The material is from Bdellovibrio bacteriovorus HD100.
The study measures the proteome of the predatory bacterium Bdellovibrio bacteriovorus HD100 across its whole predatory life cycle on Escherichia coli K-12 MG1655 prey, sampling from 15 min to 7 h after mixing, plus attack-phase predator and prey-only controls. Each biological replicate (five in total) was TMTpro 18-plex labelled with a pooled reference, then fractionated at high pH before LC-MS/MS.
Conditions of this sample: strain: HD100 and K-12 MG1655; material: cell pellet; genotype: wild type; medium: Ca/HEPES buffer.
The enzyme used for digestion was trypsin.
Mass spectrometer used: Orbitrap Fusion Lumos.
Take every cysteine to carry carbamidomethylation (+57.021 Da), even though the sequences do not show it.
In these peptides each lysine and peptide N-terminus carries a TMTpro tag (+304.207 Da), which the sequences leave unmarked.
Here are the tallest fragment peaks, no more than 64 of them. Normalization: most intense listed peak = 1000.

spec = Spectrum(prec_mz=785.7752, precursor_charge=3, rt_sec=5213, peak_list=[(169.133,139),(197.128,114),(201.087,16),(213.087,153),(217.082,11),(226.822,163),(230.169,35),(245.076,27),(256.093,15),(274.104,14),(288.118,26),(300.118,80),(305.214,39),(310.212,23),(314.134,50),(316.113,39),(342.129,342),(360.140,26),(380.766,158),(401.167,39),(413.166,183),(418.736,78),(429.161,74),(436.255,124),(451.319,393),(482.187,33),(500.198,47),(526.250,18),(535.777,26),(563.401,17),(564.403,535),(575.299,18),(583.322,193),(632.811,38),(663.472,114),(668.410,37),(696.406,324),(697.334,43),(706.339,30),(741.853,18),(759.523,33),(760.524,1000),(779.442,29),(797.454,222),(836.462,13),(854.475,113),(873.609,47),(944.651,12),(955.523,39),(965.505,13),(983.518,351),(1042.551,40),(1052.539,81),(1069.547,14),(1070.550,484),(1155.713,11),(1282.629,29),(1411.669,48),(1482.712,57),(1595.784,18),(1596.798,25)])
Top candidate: MFITGESPDEALPVLK (0.99)
Chemical formula: C95[13C]14H177N19[15N]4O31S | Error: -0.6 ppm | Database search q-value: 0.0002 | Protein match: L-glutamate gamma-semialdehyde dehydrogenase (putA, Q6MNK1) | Protein positions: 114-129 | Stretches of unproven order: P8-D9
Identified fragments: {"y_1 +K": 451.319, "y_2 +L": 564.403, "y_3 +V": 663.472, "y_4 +P": 760.524, "y_4^2": 380.766, "y_5 +L": 873.609, "y_6 +A": 944.651, "b_1 +M": 436.255, "b_2 +F": 583.322, "b_3 +I": 696.406, "b_4 +T": 797.454, "b_5 +G": 854.475, "b_6 +E": 983.518, "b_7 +S": 1070.550, "b_9 +PD": 1282.629, "b_10 +E": 1411.669, "b_11 +A": 1482.712, "b_12 +L": 1595.784, "b_4-H2O": 779.442, "b_5-H2O": 836.462, "b_6-H2O": 965.505, "b_7-H2O": 1052.539, "a_3": 668.410, "a_6": 955.523, "a_7": 1042.551, "int PV-CO": 169.133, "int PV": 197.128, "int EA": 201.087, "int PD": 213.087, "int ES": 217.082, "int DE": 245.076, "int GES-H2O": 256.093, "int GES": 274.104, "int TGE": 288.118, "int SPD": 300.118, "int LPV": 310.212, "int ESP": 314.134, "int DEA": 316.113, "int PDE": 342.129, "int PDEA": 413.166, "int ESPD": 429.161, "int PDEAL": 526.250, "whole tag": 305.214, "b_12 iso1": 1596.798}